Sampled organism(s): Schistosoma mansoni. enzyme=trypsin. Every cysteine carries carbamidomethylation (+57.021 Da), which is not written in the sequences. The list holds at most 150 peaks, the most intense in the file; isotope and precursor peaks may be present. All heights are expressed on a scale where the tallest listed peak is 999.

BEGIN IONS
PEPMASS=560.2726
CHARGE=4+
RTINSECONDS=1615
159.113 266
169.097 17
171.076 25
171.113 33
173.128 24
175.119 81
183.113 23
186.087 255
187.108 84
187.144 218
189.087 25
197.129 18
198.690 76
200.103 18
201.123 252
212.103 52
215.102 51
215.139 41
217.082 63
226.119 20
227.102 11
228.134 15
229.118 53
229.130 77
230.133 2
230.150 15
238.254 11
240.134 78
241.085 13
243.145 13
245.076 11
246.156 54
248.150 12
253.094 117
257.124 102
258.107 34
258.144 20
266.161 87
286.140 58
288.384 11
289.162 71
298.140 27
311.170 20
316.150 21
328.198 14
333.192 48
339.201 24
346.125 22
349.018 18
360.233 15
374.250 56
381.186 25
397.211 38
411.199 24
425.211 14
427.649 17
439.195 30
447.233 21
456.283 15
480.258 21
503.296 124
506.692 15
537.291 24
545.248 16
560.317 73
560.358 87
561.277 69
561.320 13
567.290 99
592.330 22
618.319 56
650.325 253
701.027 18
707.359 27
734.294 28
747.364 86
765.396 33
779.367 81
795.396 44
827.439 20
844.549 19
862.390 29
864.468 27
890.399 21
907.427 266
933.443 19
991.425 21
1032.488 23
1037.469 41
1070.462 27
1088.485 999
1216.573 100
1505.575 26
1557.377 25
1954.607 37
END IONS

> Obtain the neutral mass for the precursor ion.
2237.061 Da [(m/z − 1.00728) × 4].

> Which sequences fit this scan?
GGAAVDLSVDHKPEDEDEKAR (0.99)

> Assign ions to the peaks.
y_1 175.119, b_3 186.087, int GAA 200.103, y_2-NH3 229.130, y_2-NH3 M+1 230.133, y_4-H2O^2 243.145, y_2 246.156, b_4 257.124, int AVD 286.140, int DLS-H2O 298.140, int DLS 316.150, y_3 374.250, int DHK 381.186, int SVDH 439.195, int VDHK 480.258, y_4 503.296, y_5 618.319, y_6 747.364, y_7 862.390, y_8 991.425, b_20^2 1032.488, y_9 1088.485, y_10 1216.573

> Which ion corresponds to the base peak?
m/z: 1088.485 | Ion: y_9 | Description: the last 9 residues (PEDEDEKAR), charge 1+